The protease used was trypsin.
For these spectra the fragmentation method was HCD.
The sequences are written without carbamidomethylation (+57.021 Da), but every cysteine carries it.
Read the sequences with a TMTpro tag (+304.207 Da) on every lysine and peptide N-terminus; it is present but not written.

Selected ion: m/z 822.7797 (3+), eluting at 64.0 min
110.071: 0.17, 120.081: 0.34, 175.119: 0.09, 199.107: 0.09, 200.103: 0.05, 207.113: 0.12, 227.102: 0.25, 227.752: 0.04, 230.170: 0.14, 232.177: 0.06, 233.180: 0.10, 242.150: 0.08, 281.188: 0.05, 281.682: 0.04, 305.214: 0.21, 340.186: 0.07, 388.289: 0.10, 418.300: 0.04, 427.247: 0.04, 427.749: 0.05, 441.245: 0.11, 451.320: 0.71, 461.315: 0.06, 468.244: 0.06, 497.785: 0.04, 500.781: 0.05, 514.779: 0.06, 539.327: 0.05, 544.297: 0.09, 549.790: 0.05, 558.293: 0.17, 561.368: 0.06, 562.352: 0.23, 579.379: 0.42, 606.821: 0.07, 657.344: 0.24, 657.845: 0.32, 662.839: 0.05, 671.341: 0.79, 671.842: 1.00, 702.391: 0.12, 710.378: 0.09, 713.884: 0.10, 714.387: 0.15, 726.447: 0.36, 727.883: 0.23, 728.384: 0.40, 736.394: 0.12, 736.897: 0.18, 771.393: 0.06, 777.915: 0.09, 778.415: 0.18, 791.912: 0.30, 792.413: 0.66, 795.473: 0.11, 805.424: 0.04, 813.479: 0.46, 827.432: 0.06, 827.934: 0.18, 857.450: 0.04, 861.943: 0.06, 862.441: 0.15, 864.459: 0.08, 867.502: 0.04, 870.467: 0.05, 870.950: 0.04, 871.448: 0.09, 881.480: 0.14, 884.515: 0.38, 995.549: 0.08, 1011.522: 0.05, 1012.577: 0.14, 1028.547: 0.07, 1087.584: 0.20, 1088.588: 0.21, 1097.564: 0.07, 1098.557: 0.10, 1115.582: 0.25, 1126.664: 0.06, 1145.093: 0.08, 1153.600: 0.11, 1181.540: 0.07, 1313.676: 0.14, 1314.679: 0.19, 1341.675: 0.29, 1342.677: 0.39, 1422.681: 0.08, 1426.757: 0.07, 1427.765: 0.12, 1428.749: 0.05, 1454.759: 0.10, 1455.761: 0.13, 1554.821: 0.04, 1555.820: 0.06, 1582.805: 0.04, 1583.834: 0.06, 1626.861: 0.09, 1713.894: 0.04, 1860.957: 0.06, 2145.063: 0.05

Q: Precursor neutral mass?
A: 2465.317 Da; that is (m/z − 1.00728) times 3.

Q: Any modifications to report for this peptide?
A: No modification to report.

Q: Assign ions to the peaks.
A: 451.32 -> y1 +K, 579.38 -> y2 +Q, 726.45 -> y3 +F, 813.48 -> y4 +S, 884.52 -> y5 +A, 1012.58 -> y6 +Q, 461.32 -> b1 +R, 881.48 -> b5, 441.25 -> b5^2, 1028.55 -> b6 +F, 514.78 -> b6^2, 1115.58 -> b7 +S, 558.29 -> b7^2, 606.82 -> b8^2 +P, 1341.68 -> b9 +E, 671.34 -> b9^2, 1454.76 -> b10 +L, 727.88 -> b10^2, 1582.81 -> b11 +Q, 791.91 -> b11^2, 827.43 -> b12^2 +A, 870.95 -> b13^2 +S, 561.37 -> y2-H2O, 562.35 -> y2-NH3, 281.68 -> y2-NH3^2, 795.47 -> y4-H2O, 995.55 -> y6-NH3, 497.79 -> y6-H2O^2, 864.46 -> b5-NH3, 1011.52 -> b6-NH3, 1097.56 -> b7-H2O, 1098.56 -> b7-NH3, 861.94 -> b13-H2O^2, 862.44 -> b13-NH3^2, 1087.58 -> a7, 1313.68 -> a9, 1426.76 -> a10, 1554.82 -> a11, 199.11 -> int(PE-CO), 200.10 -> int(QA), 227.10 -> int(PE), 242.15 -> int(LQ), 340.19 -> int(PEL), 468.24 -> int(PELQ), 120.08 -> imm(F), 305.21 -> whole tag, 671.84 -> b9^2 iso1, 728.38 -> b10^2 iso1, 871.45 -> b13^2 iso1, 1088.59 -> a7 iso1, 1314.68 -> a9 iso1, 1342.68 -> b9 iso1, 1455.76 -> b10 iso1, 1555.82 -> a11 iso1

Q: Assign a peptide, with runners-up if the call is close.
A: RFGSEFSPELQASFQK 99%

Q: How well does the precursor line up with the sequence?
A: Calculation gives m/z 822.7806, hence an error of -1.1 ppm.

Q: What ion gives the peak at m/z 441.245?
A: At m/z 441.245: b5^2, corresponding to the first 5 residues (RFGSE), charge 2+.